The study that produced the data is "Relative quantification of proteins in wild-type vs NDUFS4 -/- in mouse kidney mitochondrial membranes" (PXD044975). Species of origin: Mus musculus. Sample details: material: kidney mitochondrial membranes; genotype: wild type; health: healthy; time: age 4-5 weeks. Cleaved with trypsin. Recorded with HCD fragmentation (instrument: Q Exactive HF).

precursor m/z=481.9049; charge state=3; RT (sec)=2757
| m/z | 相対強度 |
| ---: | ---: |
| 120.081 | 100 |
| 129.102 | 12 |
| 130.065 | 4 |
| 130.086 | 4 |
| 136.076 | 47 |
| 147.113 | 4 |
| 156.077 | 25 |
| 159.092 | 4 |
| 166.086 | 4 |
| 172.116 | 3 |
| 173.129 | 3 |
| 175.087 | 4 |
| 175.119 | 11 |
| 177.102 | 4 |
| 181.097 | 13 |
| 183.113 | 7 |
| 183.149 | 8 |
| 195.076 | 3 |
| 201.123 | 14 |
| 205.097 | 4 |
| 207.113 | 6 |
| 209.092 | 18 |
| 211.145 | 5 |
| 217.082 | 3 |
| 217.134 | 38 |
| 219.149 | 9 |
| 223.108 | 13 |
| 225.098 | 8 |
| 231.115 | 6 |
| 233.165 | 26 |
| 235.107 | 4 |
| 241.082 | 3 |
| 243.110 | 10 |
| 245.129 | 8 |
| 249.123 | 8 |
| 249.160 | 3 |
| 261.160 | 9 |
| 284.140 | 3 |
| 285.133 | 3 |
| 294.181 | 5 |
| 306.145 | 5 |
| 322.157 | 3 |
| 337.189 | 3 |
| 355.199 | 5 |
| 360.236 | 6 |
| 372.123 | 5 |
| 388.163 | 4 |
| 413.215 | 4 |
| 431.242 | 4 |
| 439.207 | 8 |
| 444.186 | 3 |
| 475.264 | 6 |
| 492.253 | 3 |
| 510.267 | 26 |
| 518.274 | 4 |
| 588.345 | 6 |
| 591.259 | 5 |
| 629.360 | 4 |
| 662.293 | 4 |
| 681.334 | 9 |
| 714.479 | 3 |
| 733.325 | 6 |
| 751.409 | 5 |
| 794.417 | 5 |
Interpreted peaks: 120.081 -> imm(F), 129.102 -> y1-H2O, 130.086 -> y1-NH3, 136.076 -> imm(Y), 147.113 -> y1, 241.082 -> b2-H2O, 294.181 -> y2, 372.123 -> b3-H2O, 388.163 -> internal-YSH, 431.242 -> y3, 518.274 -> y4, 681.334 -> y5, 794.417 -> y6
Best hit: EEMLFIYSHFK (0.90)
Chemical formula: C69H98N14O18S
Precursor error: +1.7 ppm
Intensity explained: 34%
Bonds covered: 6 of 10
Source protein: Acyl-CoA-binding protein (Dbi, P31786)
Location: 23-33
Organism: Mus musculus
Specificity: one end was not made by the enzyme
Residues the ladder does not order: E1-F5